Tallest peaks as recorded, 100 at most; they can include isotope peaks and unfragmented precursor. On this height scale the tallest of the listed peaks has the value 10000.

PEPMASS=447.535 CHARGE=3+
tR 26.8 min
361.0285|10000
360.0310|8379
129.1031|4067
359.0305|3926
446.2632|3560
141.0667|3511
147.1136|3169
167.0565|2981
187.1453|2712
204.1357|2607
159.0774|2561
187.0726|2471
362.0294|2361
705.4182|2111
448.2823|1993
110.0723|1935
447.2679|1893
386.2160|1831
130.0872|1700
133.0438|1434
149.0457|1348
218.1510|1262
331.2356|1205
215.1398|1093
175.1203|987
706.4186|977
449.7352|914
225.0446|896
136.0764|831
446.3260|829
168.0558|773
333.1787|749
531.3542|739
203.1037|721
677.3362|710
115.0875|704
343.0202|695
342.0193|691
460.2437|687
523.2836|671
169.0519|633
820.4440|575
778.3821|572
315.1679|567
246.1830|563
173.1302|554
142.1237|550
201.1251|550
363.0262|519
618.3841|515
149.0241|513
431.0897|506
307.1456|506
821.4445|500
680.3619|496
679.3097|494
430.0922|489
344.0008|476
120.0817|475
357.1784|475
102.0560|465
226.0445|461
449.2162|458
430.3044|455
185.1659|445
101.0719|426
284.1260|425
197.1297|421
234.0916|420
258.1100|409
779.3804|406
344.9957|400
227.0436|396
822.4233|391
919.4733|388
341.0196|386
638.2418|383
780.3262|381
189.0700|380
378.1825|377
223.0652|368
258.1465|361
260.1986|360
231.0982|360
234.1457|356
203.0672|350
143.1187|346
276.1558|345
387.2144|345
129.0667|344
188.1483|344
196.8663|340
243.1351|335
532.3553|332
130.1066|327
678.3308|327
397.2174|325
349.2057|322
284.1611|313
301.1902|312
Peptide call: C[Carbamidomethyl]TC[Carbamidomethyl]PGELHPNR
Confidence: 90%
Runners-up: none in contention
Modified residues: carbamidomethylation on C1 and carbamidomethylation on C3; Calculated mass: 1339.5761 Da; Bonds covered: 5 of 10; Protein: Beta-glucan synthesis-associated protein KRE6 (KRE6, P87023); Residues: 504-514; Order taken from the database: C1-C3, G5-L7, P9-N10
Ions assigned:
E immonium 102.06
H immonium 110.07
a1 133.04
y1 175.12
a2 234.09
y3 386.22
y8^2 460.24
y4 523.28
y7 822.42
y8 919.47
Looks chimeric with: ADSSTVLAK (2+, m/z 446.24): y1 147.11, b2 187.07, y2 218.15, y3 331.24, y4 430.30, y5 531.35, y6 618.38, y7 705.42, y8 820.44

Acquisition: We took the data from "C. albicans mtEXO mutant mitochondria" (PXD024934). Material from Candida albicans was analysed. Sample conditions: material: isolated mitochondria; extract: FASP trypsin digest. Proteins were subjected to digestion with trypsin. Spectra were recorded on LTQ Orbitrap Elite using HCD fragmentation.